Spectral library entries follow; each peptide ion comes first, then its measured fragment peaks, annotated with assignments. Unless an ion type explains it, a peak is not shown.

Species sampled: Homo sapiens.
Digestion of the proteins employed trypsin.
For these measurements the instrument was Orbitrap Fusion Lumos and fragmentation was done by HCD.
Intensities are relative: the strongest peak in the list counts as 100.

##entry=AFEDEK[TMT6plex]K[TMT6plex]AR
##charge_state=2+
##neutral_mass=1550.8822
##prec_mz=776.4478
m/z Height label
1306.737 6 b7
1204.753 4 y6
949.478 7 b6
767.935 100 prec-NH3^2+
767.444 26 prec-H2O^2+
740.926 12 y8^2+
732.417 5 y8-NH3^2+
689.387 12 b8^2+
667.395 8 y7^2+
658.884 3 y7-NH3^2+
603.415 5 y3
602.874 27 y6^2+
594.360 7 y6-NH3^2+
545.361 68 y5^2+
536.848 13 y5-NH3^2+
480.839 24 y4^2+
246.155 4 y2
230.169 26 intact tag
191.116 6 a2
175.118 18 y1
120.080 5 imm(F)
//
Reliability: 0.99

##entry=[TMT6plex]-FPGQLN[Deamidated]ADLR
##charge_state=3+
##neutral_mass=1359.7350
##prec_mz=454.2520
m/z Height label
813.405 2 y7-NH3
772.451 1 b5
702.377 16 y6
684.367 1 y6-H2O
659.371 40 b4
642.346 3 b4-NH3
631.376 21 a4
589.294 52 y5
572.268 7 y5-NH3
571.282 2 y5-H2O
531.313 55 b3
503.319 4 a3
474.270 19 y4
415.182 2 int. LN[Deamidated]AD
403.230 9 y3
386.206 3 y3-NH3
377.239 100 b1
349.244 16 a1
302.098 9 int. N[Deamidated]AD
288.203 98 y2
283.140 3 int. PGQ
271.177 7 y2-NH3
230.170 25 intact tag
229.118 3 int. LN[Deamidated]
201.124 4 int. LN[Deamidated]-CO
187.072 2 int. N[Deamidated]A
175.119 18 y1
159.076 4 int. N[Deamidated]A-CO
158.092 4 y1-NH3
155.082 1 int. PG
120.081 4 imm(F)
//
Reliability: 0.99

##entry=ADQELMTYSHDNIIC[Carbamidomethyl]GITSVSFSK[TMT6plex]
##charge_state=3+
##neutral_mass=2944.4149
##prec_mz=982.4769
m/z Height label
1518.664 18 b13
1405.560 16 b12
1314.692 13 y10
1291.538 9 b11
984.557 46 y7
883.510 36 y6
796.474 24 y5
697.409 100 y4
610.375 39 y3
463.307 52 y2
376.275 31 y1
371.193 8 int. QEL
331.144 15 int. IC[Carbamidomethyl]G
258.109 10 int. QE
230.170 45 intact tag
218.059 11 int. C[Carbamidomethyl]G
136.075 8 imm(Y)
133.042 6 imm(C(cam))
120.081 11 imm(F)
110.071 7 imm(H)
//
Reliability: 0.99

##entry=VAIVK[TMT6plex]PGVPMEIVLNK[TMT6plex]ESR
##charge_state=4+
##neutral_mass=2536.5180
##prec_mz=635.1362
m/z Height label
1544.857 9 y11
1447.800 3 y10
1316.763 5 y9
1187.724 6 y8
1074.644 9 y7
1057.620 3 y7-NH3
993.662 4 b8
975.576 8 y6
958.550 3 y6-NH3
899.507 51 y14^2+
894.596 3 b7
862.493 5 y5
850.980 7 y13^2+
822.470 5 y12^2+
813.491 4 y18^3+
790.145 8 y17^3+ iso1
789.811 5 y17^3+
772.936 100 y11^2+
764.428 5 y11-NH3^2+
752.450 13 y16^3+ iso1
752.117 8 y16^3+
740.523 13 b5
724.409 13 y10^2+
719.094 16 y15^3+
658.891 13 y9^2+
641.455 16 int. AIVK[TMT6plex]
611.409 6 int. VK[TMT6plex]PG
594.370 10 y8^2+
570.418 25 int. IVK[TMT6plex]
537.828 5 y7^2+
515.962 4 y11^3+ iso1
515.628 4 y11^3+
488.295 3 y6^2+
471.228 6 int. PMEI
457.334 22 int. VK[TMT6plex]
358.144 12 int. PME
284.197 10 b3
262.151 10 y2
254.150 12 int. PGV
230.171 38 intact tag
229.101 5 int. PM
201.106 7 int. PM-CO
185.129 3 int. AI
175.119 4 y1
171.113 13 b2
157.134 6 int. AI-CO
155.082 20 int. PG
153.102 5 b2-H2O
143.118 13 a2
//
Reliability: 0.99